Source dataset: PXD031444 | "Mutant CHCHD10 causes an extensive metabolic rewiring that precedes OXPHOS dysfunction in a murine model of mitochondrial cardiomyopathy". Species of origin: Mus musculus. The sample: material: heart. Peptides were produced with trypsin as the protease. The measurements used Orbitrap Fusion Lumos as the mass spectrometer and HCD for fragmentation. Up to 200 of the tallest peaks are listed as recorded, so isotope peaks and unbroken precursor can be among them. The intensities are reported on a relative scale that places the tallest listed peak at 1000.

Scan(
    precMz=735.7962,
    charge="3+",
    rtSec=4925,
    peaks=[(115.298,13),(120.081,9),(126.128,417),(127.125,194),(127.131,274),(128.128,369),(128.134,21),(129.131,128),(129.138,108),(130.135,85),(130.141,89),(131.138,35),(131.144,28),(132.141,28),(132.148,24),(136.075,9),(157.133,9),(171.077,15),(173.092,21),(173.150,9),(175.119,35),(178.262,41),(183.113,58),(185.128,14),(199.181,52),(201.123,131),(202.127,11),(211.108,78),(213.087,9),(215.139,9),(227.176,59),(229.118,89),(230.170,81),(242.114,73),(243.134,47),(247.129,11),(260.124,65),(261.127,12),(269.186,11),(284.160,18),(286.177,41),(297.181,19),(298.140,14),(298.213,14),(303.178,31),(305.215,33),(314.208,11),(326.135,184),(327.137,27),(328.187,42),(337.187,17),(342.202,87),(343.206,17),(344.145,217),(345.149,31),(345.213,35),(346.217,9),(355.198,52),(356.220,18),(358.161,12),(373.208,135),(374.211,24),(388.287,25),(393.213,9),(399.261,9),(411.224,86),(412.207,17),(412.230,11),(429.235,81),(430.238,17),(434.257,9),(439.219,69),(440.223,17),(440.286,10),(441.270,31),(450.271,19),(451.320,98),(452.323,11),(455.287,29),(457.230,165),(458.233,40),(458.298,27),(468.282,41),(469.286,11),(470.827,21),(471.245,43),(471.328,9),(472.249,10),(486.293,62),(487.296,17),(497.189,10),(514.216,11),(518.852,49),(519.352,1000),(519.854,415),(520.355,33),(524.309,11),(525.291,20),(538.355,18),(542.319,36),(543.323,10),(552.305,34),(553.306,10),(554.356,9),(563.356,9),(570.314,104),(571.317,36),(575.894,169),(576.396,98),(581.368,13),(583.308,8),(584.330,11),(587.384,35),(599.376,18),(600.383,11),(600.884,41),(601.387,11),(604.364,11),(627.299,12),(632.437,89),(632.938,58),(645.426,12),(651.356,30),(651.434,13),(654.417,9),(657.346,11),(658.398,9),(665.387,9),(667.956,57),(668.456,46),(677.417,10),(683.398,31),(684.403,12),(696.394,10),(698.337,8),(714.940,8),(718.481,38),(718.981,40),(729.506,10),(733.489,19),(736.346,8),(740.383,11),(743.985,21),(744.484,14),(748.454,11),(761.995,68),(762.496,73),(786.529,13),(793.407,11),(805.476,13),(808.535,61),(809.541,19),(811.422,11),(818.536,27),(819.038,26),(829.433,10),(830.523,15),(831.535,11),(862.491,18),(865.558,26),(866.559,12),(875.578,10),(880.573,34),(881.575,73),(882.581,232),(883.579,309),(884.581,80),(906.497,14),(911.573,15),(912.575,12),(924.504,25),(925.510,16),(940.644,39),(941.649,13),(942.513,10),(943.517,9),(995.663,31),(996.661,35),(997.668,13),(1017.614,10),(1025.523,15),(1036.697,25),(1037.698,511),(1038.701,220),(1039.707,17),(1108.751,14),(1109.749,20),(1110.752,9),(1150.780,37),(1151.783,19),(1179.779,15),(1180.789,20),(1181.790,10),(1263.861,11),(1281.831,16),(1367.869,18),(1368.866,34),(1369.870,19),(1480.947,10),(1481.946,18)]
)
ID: EVDILISTALIPGK[TMTpro]K[TMTpro] (confidence 0.99)
PTMs: a TMTpro tag on K14 and a TMTpro tag on K15
Theoretical neutral mass: 2204.3641 Da
Error: +1.2 ppm
Backbone bonds with an ion: 12 of 14
Protein: NAD(P) transhydrogenase, mitochondrial (Nnt, Q61941)
Protein positions: 310-324
Order not shown by the fragments: E1-V2, G13-K14
Peak labels:
ion	m/z
tag reporter	126.128
tag reporter	127.125
tag reporter	127.131
tag reporter	128.128
tag reporter	128.134
tag reporter	129.131
tag reporter	129.138
tag reporter	130.135
tag reporter	130.141
tag reporter	131.138
tag reporter	131.144
tag reporter	132.141
tag reporter	132.148
internal AL-CO	157.133
internal TA	173.092
internal AL	185.128
internal IL-CO	199.181
a2	201.123
a2 isotope	202.127
b2-H2O	211.108
internal IL	227.176
b2	229.118
internal STA-H2O	242.114
internal STA	260.124
internal STA isotope	261.127
internal TAL	286.177
internal ALI	298.213
whole tag	305.215
internal LIS	314.208
b3-H2O	326.135
b3-H2O isotope	327.137
internal VDI	328.187
internal DIL	342.202
internal DIL isotope	343.206
b3	344.145
b3 isotope	345.149
internal ISTA	373.208
internal ISTA isotope	374.211
internal TALI	399.261
a4	429.235
a4 isotope	430.238
b4-H2O	439.219
b4-H2O isotope	440.223
internal VDIL	441.270
y1	451.320
y1 isotope	452.323
internal DILI	455.287
b4	457.230
b4 isotope	458.233
y3 2+	470.827
y3 2+ isotope	471.328
y4 2+	519.352
y4 2+ isotope	519.854
y4 2+ 2nd isotope	520.355
a5	542.319
a5 isotope	543.323
b5-H2O	552.305
b5-H2O isotope	553.306
b5	570.314
b5 isotope	571.317
y5 2+	575.894
y5 2+ isotope	576.396
internal PGK[TMTpro]	587.384
y6 2+	632.437
y6 2+ isotope	632.938
b6-H2O	665.387
y7 2+	667.956
y7 2+ isotope	668.456
b6	683.398
b6 isotope	684.403
y8 2+	718.481
y8 2+ isotope	718.981
y9 2+	761.995
y9 2+ isotope	762.496
y10 2+	818.536
y10 2+ isotope	819.038
b9-H2O	924.504
b9-H2O isotope	925.510
y3	940.644
y3 isotope	941.649
b9	942.513
b9 isotope	943.517
y4	1037.698
y4 isotope	1038.701
y4 2nd isotope	1039.707
y5	1150.780
y5 isotope	1151.783
y6	1263.861